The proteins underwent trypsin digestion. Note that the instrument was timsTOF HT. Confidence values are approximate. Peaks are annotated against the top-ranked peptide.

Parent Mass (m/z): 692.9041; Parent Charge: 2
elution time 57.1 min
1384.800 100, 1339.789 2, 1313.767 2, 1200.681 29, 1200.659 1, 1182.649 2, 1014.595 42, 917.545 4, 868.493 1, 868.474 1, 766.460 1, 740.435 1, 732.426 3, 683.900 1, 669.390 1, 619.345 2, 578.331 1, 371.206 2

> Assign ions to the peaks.
619.345	y6
732.426	y7
917.545	y8
1014.595	y9
1200.681	y10
1313.767	y11
371.206	b3
766.460	b6
1182.649	y10-H2O
683.900	p-H2O++
1384.800	p

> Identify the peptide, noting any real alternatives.
- ALWPK[Carbamidomethyl]LSASVQK - 90%

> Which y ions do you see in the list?
y6, y7, y8, y9, y10 and y11.

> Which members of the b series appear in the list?
b3 and b6.

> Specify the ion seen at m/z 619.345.
The peak at m/z 619.345 is the ion y6, which here means the last 6 residues (SASVQK), charge 1+.